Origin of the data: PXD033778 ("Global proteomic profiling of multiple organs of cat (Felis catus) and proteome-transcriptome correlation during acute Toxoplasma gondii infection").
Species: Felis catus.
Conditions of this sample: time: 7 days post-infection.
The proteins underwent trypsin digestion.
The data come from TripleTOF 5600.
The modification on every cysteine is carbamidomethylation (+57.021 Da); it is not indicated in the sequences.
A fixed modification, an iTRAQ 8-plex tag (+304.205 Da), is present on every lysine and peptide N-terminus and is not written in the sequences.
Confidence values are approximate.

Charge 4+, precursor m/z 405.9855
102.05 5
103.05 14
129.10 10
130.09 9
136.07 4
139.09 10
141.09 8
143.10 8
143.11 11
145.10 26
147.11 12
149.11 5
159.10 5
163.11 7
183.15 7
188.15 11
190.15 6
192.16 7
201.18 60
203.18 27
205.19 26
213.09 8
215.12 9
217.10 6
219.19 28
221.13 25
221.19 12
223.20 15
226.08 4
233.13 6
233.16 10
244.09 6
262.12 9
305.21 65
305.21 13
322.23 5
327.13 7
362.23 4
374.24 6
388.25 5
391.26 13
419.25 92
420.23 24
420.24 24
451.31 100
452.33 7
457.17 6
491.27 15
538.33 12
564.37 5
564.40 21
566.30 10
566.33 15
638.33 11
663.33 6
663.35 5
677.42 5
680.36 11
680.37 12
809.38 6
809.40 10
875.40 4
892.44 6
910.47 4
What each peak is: y1 (451.31) | b1 (419.25) | intact tag (305.21) | y2 (564.40) | b2 (566.33) | a1 (391.26) | a2 (538.33) | b3 (680.36) | b4 (809.40) | b3-NH3 (663.33) | b5-H2O (892.44) | b5 (910.47)
Proposed sequence: NFNETFLK
Conf.: secure, 99%
Elemental formula: C61[13C]14H117N17[15N]2O20
Calculated monoisotopic mass: 1619.9133 Da
Matched intensity: 38%
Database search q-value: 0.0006
Protein match: N-alpha-acetyltransferase 15, NatA auxiliary subunit (NAA15, A0ABI7VRR0)
Position in protein: 750-757
Taxon: Felis catus
Precursor neutral mass: 1619.913 Da
Order taken from the database: none